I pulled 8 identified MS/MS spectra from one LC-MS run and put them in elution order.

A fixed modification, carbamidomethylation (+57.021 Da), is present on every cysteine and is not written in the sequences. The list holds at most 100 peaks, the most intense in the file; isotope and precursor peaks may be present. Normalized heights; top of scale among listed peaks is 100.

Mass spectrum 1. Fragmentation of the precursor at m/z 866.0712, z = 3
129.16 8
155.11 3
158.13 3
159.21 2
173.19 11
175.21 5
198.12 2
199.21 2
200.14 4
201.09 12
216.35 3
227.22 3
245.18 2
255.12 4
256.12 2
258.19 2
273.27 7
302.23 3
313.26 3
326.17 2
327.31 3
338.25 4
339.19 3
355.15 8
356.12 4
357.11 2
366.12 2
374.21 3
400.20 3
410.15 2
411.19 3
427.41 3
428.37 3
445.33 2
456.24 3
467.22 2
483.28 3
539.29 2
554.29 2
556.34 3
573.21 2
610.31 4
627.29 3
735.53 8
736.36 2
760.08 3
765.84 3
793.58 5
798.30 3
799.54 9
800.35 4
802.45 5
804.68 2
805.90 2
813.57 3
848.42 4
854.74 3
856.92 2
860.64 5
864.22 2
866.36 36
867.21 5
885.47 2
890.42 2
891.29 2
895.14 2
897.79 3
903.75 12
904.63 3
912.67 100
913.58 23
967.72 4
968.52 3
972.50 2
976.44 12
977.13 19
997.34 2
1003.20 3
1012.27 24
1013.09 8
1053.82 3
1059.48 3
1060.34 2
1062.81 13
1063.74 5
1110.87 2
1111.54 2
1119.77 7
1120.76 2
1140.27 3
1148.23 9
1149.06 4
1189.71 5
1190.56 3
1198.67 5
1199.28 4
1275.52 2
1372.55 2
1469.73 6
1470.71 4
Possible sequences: {"AETGNTAKPTRPPSESSSSTSSSSSR": 0.99}
PTMs: none
Assigned peaks: a(2) at 173.19; b(2) at 201.09; b(3) at 302.23; b(5)-NH3 at 456.24; b(6)-H2O at 556.34; y(6) at 610.31; y(15)++ at 735.53; y(8) at 798.30; y(24)+++ at 799.54; y(9) at 885.47; y(18)-H2O++ at 903.75; y(18)++ at 912.67; y(10) at 972.50; y(19)++ at 976.44; y(20)++ at 1012.27; y(11) at 1059.48; y(11) isotope at 1060.34; y(21)++ at 1062.81; y(22)++ at 1119.77; y(23)++ at 1148.23; y(24)++ at 1198.67; y(13) at 1275.52; y(14) at 1372.55; y(15) at 1469.73; y(15) isotope at 1470.71

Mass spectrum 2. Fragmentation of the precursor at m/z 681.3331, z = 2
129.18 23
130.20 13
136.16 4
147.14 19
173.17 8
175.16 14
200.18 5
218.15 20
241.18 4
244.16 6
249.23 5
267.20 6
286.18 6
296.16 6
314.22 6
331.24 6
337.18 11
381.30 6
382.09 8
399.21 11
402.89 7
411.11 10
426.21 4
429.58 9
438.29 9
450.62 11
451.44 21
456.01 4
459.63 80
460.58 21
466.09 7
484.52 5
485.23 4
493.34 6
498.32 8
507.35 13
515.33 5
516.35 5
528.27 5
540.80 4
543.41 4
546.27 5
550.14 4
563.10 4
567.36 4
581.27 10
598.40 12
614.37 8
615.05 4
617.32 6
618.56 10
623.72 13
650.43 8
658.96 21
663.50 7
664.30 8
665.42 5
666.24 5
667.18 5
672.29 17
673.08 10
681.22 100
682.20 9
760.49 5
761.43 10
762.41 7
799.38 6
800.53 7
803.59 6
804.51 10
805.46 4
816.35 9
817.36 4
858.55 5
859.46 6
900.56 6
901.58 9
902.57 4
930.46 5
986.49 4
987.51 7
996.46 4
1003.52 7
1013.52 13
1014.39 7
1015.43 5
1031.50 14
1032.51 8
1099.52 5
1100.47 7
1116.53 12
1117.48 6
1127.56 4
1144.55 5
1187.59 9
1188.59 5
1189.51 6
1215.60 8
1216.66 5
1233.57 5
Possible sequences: {"QETGREDGGTLAK": 0.99}
PTMs: none
Assigned peaks: y(1)-H2O at 129.18; y(1) at 147.14; y(2)-H2O at 200.18; y(2) at 218.15; b(2)-NH3 at 241.18; y(3)-NH3 at 314.22; b(4)-NH3 at 399.21; y(6)-H2O at 528.27; y(6) at 546.27; precursor-H2O++ at 672.29; b(7)-NH3 at 799.38; b(7) at 816.35; b(7) isotope at 817.36; b(9) at 930.46; y(10)-NH3 at 986.49; y(10) at 1003.52; b(10)-H2O at 1013.52; b(10) at 1031.50; b(10) isotope at 1032.51; b(11)-NH3 at 1127.56; b(11) at 1144.55; b(12) at 1215.60; y(12) at 1233.57

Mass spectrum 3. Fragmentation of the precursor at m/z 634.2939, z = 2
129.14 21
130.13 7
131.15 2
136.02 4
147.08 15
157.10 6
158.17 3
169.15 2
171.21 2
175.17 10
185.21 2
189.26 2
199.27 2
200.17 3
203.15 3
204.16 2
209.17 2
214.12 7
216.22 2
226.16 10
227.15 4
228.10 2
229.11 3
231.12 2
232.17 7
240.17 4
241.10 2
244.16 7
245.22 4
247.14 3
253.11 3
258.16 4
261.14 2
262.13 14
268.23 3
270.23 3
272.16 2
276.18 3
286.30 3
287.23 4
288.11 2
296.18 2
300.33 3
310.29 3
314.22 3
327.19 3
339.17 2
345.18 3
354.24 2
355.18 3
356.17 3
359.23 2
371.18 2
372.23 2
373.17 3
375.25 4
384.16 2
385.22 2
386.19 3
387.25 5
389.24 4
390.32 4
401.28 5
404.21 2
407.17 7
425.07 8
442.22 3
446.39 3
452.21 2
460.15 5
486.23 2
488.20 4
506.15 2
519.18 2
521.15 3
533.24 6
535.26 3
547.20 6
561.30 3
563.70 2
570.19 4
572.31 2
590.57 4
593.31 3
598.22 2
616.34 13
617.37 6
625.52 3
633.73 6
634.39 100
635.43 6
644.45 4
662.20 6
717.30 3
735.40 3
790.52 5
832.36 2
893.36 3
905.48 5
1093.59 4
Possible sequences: {"SSGMDKESALDK": 0.99}
PTMs: none
Assigned peaks: y(1)-H2O at 129.14; y(1) or a(2) at 147.08; b(2)-H2O at 157.10; b(2) at 175.17; b(3)-H2O at 214.12; b(3) at 232.17; y(2) at 262.13; b(4)-H2O at 345.18; y(3) at 375.25; y(4) at 446.39; b(5)-H2O at 460.15; y(5) at 533.24; precursor-H2O++ at 625.52; y(6) at 662.20; b(7)-H2O at 717.30; b(7) at 735.40; y(7) at 790.52; b(9) at 893.36; y(8) at 905.48; y(10) at 1093.59

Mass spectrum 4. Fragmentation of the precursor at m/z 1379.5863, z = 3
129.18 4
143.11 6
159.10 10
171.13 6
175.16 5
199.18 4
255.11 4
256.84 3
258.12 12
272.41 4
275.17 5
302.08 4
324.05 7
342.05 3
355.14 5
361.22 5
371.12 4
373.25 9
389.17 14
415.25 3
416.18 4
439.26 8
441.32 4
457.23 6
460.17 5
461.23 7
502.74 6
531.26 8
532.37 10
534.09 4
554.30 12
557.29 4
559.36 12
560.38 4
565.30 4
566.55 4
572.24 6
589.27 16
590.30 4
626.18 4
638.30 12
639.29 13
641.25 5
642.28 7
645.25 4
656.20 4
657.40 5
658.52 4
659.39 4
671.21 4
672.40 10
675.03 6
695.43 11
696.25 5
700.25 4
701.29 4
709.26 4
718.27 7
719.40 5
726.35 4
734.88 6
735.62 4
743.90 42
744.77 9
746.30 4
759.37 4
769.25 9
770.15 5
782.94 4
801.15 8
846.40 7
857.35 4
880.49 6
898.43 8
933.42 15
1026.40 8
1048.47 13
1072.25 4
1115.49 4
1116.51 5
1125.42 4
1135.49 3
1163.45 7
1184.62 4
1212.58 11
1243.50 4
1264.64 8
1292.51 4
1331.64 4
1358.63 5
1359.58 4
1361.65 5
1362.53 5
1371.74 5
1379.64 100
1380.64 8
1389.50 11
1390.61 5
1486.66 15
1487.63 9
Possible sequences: {"AVSDWIDEQEKGSSEQAESDNMDVPPEDDSKEGAGEQK": 0.90}
PTMs: none
Assigned peaks: a(2) at 143.11; W immonium at 159.10; b(2) at 171.13; b(3) at 258.12; y(2) at 275.17; b(4)-H2O at 355.14; b(4) at 373.25; y(4) at 461.23; y(5) at 532.37; b(5) at 559.36; b(5) isotope at 560.38; y(6)-NH3 at 572.24; y(6) at 589.27; y(6) isotope at 590.30; b(6) at 672.40; y(13)++ at 695.43; y(7)-NH3 at 701.29; y(7) at 718.27; y(14)++ at 743.90; b(7)-H2O at 769.25; b(7)-H2O isotope at 770.15; y(8) at 846.40; b(8)-H2O or y(25)+++ at 898.43; y(9) at 933.42; y(10) at 1048.47; y(11) at 1163.45; y(12) at 1292.51; b(12) at 1358.63; b(12) isotope at 1359.58; y(13) at 1389.50; y(13) isotope at 1390.61; y(14) at 1486.66

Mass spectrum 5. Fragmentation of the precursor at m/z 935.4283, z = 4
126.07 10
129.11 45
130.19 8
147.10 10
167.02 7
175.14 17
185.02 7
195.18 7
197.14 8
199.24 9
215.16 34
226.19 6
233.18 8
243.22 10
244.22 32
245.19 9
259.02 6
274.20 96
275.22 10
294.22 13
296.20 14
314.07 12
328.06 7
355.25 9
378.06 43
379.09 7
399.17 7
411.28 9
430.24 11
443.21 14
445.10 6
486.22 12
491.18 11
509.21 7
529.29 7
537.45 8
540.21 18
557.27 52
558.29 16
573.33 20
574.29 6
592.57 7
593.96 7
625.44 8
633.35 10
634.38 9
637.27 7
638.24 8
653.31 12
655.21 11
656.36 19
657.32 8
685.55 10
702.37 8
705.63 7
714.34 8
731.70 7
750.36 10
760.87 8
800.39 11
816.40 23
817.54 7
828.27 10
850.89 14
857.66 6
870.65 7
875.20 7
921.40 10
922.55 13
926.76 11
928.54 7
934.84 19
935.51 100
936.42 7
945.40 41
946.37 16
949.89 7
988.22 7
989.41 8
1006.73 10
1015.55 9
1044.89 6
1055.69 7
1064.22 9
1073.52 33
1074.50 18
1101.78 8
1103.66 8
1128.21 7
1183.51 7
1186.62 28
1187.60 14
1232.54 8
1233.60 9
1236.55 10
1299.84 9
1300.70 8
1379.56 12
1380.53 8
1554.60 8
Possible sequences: {"ELPPPSEEIKTGEDEDEEDNDALLKENESPDVR": 0.99}
PTMs: none
Assigned peaks: y(1) at 175.14; y(3)++ at 195.18; a(2) at 215.16; b(2) at 243.22; y(2) at 274.20; y(4) at 486.22; y(9)++ at 537.45; y(5) at 573.33; y(5) isotope at 574.29; y(10)++ at 593.96; y(6) at 702.37; b(7) at 750.36; y(14)++ at 800.39; y(7) at 816.40; y(7) isotope at 817.54; y(16)++ at 922.55; y(8) at 945.40; y(8) isotope at 946.37; y(9) at 1073.52; y(9) isotope at 1074.50; b(10)-NH3 at 1103.66; y(10) at 1186.62; y(10) isotope at 1187.60; y(11) at 1299.84; y(11) isotope at 1300.70

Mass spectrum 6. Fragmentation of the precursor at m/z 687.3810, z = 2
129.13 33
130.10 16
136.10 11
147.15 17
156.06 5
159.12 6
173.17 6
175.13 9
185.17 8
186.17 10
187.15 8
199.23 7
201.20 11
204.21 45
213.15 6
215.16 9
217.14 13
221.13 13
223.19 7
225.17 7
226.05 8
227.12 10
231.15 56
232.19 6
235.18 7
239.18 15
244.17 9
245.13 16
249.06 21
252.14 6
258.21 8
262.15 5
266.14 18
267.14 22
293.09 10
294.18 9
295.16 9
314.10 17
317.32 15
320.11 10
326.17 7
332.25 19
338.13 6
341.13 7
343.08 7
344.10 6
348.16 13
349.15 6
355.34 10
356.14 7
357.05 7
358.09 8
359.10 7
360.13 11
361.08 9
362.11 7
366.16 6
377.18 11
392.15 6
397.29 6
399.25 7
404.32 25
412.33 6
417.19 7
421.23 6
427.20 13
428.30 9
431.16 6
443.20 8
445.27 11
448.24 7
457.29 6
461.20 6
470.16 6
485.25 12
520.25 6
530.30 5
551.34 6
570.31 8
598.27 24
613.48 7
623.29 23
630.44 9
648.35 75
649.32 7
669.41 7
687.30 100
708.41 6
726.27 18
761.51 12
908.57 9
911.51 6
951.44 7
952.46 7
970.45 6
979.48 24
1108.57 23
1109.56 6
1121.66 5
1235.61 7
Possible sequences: {"KHEAFLPFSLGK": 0.99}
PTMs: none
Assigned peaks: y(1)-H2O at 129.13; y(1) at 147.15; y(2)-H2O at 186.17; y(2) at 204.21; b(2)-NH3 at 249.06; b(2) at 266.14; y(3) at 317.32; b(3)-H2O at 377.18; y(4) at 404.32; b(4)-H2O at 448.24; y(5) at 551.34; b(5) at 613.48; y(11)++ at 623.29; y(6) at 648.35; y(6) isotope at 649.32; b(6)-H2O at 708.41; b(6) at 726.27; y(7) at 761.51; y(8) at 908.57; b(8) at 970.45; y(9) at 979.48; y(10) at 1108.57; y(10) isotope at 1109.56

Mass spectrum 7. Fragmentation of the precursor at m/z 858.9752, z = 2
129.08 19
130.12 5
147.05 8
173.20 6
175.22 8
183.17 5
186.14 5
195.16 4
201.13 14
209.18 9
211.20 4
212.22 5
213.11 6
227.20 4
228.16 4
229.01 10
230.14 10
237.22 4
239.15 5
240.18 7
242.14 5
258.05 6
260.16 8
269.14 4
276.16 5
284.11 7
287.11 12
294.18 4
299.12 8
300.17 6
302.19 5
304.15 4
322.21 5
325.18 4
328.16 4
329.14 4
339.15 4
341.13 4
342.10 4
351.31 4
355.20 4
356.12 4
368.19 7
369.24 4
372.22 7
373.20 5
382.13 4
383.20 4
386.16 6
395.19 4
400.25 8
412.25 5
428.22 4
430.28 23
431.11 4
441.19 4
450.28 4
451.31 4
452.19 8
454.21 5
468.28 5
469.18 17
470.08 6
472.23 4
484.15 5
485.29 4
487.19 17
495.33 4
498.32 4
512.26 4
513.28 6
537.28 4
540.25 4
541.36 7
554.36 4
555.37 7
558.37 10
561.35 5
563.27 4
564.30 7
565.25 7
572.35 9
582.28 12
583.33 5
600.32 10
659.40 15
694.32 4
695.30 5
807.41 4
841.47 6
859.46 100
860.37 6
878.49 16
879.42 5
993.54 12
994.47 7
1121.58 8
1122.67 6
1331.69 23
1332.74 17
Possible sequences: {"KQEPIKDALMLFQR": 0.99}
PTMs: none
Assigned peaks: y(1) at 175.22; a(2) at 229.01; b(2)-H2O at 239.15; b(2)-NH3 at 240.18; b(3)-H2O at 368.19; b(3) at 386.16; y(3) at 450.28; y(9)++ at 561.35; y(4) at 563.27; y(5) at 694.32; y(6) at 807.41; y(7) at 878.49; y(7) isotope at 879.42; y(8) at 993.54; y(8) isotope at 994.47; y(9) at 1121.58; y(9) isotope at 1122.67; y(11) at 1331.69; y(11) isotope at 1332.74

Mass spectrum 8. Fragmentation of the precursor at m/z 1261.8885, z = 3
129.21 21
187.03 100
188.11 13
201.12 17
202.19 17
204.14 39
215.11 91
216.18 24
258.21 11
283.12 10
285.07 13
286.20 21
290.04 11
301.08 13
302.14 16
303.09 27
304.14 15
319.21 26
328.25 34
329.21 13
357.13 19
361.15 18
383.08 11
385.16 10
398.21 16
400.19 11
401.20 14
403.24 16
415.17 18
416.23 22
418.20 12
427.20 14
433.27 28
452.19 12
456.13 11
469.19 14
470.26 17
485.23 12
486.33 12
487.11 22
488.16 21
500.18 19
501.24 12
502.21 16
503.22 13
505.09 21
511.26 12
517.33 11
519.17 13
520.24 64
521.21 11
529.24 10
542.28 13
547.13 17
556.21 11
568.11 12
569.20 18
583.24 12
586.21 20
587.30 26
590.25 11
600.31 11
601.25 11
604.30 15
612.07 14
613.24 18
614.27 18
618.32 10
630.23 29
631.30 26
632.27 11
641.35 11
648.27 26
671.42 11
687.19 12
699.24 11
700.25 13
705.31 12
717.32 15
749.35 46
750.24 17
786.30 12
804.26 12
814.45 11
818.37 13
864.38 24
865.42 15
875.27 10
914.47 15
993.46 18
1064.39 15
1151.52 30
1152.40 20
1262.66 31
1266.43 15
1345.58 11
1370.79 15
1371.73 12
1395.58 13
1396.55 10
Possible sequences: {"DVISNTSDVIGTCEAADVAQKVDEDSAEDTQSNDGK": 0.99}
PTMs: only the fixed ones
Assigned peaks: a(2) at 187.03; y(2) at 204.14; b(2) at 215.11; y(3)-NH3 at 302.14; y(3) at 319.21; b(3) at 328.25; b(4) or y(4)-H2O at 415.17; y(4)-NH3 at 416.23; y(4) at 433.27; y(5)-H2O at 502.21; b(5)-H2O at 511.26; y(5) at 520.24; y(5) isotope at 521.21; b(5) at 529.24; b(6)-NH3 at 613.24; b(6) or y(6)-H2O at 630.23; y(6) at 648.27; b(7) at 717.32; y(7) at 749.35; y(7) isotope at 750.24; y(8) at 864.38; y(8) isotope at 865.42; y(9) at 993.46; y(10) at 1064.39; y(11) at 1151.52; y(11) isotope at 1152.40; y(12) at 1266.43; b(13)-NH3 at 1345.58; y(26)++ at 1370.79; y(13) at 1395.58; y(13) isotope at 1396.55

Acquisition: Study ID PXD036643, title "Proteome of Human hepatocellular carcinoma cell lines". The sample under study is from Homo sapiens. Cells lysed in T-PER with sonication, FASP trypsin digestion, high-pH reversed-phase tip fractionation into six fractions; nanoLC C18 80-min gradient on Orbitrap Fusion Lumos, DDA with HCD and ion-trap MS2. Experimental condition: run type: fraction series; strain: HCCLM3; material: cultured cells; health: hepatocellular carcinoma; medium: DMEM with 10% fetal bovine serum; extract: whole-cell lysate tryptic peptides, high-pH reversed-phase fractionated; fraction: 1. The proteins were cleaved with trypsin. The fragmentation method was HCD. Low-resolution MS/MS; allow 0.5 m/z on fragment masses.